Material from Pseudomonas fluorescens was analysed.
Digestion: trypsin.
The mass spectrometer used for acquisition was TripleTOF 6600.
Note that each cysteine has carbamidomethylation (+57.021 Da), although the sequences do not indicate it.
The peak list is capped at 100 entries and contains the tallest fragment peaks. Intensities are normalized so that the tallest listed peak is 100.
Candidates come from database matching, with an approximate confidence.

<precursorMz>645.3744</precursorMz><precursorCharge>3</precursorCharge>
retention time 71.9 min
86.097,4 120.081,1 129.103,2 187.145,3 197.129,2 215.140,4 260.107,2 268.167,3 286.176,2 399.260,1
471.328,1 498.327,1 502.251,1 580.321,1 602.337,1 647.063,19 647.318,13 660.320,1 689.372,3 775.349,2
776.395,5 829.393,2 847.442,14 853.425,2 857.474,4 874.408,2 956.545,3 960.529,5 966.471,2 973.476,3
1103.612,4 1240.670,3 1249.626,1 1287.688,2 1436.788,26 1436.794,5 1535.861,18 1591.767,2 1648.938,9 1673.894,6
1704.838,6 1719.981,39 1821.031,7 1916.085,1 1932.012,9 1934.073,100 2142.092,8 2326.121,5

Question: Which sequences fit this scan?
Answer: LTAIVPVHFVGEEAPVKK [99%]

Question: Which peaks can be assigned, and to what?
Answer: 471.328 = y4, 857.474 = y8, 956.545 = y9 +V, 1103.612 = y10 +F, 1240.670 = y11 +H, 1436.788 = y13 +PV, 1535.861 = y14 +V, 1648.938 = y15 +I, 1719.981 = y16 +A, 1821.031 = y17 +T, 215.140 = b2 +LT, 286.176 = b3 +A, 399.260 = b4 +I, 498.327 = b5 +V, 129.103 = y1-H2O, 197.129 = b2-H2O, 268.167 = b3-H2O, 187.145 = a2, 580.321 = PVHFV internal, 86.097 = Imm-L/I, 120.081 = Imm-F

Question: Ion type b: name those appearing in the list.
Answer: b2, b3, b4 and b5.

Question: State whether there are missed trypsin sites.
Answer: 1 missed: after K17.

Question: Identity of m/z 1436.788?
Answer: It is y13 at m/z 1436.788: the last 13 residues (PVHFVGEEAPVKK), charge 1+.